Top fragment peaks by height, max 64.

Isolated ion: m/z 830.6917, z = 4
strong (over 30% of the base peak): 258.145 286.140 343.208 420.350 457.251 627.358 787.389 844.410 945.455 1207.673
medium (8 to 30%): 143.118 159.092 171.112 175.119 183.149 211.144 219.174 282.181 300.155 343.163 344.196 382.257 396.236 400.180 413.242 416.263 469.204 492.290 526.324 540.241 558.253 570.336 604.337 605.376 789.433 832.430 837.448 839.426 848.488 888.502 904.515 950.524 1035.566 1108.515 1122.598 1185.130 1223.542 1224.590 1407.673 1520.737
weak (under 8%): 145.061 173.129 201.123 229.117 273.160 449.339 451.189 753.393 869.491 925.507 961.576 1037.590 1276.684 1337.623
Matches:
- [+57.0215]-DLGGSAPLAIGLSVALGHLLAIDYTGC[+57.0215]GINPAR - 65%
Observed mass: 3318.738 Da
Marked peaks: [(258.145, "a2"), (844.410, "y8"), (945.455, "y9"), (627.358, "y6"), (457.251, "y4"), (286.140, "b2"), (343.208, "y3"), (787.389, "y7"), (540.241, "b6-H2O"), (413.242, "internal LAID"), (1223.542, "y11"), (1108.515, "y10"), (175.119, "y1"), (1407.673, "y13"), (839.426, "b9"), (570.336, "y5"), (469.204, "b5-H2O"), (282.181, "internal APL"), (171.112, "internal LG"), (558.253, "b6"), (300.155, "internal AID"), (143.118, "internal LG-CO"), (1122.598, "b12"), (1520.737, "y14"), (211.144, "internal PL"), (183.149, "internal PL-CO"), (343.163, "b3"), (400.180, "b4"), (201.123, "internal LS"), (1276.684, "y25^2"), (229.117, "internal ID"), (145.061, "a1"), (173.129, "internal LS-CO")]

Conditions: The material is from Homo sapiens. The sample: material: kidney allograft glomeruli (laser-microdissected, FFPE). Digestion enzyme: trypsin. Instrument of acquisition: Q Exactive.